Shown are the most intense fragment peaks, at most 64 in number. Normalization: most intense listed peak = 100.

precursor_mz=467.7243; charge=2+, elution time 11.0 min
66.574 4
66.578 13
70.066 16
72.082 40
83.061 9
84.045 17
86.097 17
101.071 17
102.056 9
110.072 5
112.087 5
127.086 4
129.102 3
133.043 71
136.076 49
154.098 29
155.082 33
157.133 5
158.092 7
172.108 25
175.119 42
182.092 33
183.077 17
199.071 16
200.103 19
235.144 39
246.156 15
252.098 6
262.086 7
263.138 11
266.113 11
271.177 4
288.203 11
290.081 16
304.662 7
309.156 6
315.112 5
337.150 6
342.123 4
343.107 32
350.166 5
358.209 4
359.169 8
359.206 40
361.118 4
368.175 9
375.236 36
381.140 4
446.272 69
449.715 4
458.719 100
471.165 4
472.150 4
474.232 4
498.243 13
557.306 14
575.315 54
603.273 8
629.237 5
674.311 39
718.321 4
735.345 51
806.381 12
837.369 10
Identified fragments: 175.119: y1, 288.203: y2, 375.236: y3, 446.272: y4, 575.315: y5, 735.345: y6, 368.175: y6²⁺, 806.381: y7, 200.103: b2, 158.092: y1-NH3, 271.177: y2-NH3, 358.209: y3-NH3, 557.306: y5-H2O, 718.321: y6-NH3, 359.169: y6-H2O²⁺, 182.092: b2-H2O, 183.077: b2-NH3, 342.123: b3-H2O, 343.107: b3-NH3, 471.165: b4-H2O, 472.150: b4-NH3, 629.237: b6-H2O, 101.071: a1, 172.108: a2, 458.719: p-H2O²⁺, 262.086: int. C(+57.02)E-CO, 290.081: int. C(+57.02)E, 361.118: int. AC(+57.02)E, 84.045: imm E-H2O, 86.097: imm L/I, 102.056: imm E, 112.087: imm R-NH3, 133.043: imm C(cam)
Hits: {"QAC(+57.02)EASLR": 0.99}
Modifications: carbamidomethylation on C3; Elemental formula: C36H63N13O14S; Error: +0.2 ppm; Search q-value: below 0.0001; Protein match: Oxidoreductase, aldo/keto reductase family (MXAN_0303, Q1DFJ0); Location: 105-112; Protein's organism: Myxococcus xanthus; Precursor neutral mass: 933.434 Da; Order not fixed by the main ion series: none

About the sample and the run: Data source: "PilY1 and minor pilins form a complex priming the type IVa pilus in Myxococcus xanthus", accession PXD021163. The biological source of the sample is Myxococcus xanthus DK 1622. Sample conditions: strain: DK1622 derivative. Protease for the digest: trypsin. Measured on Q Exactive.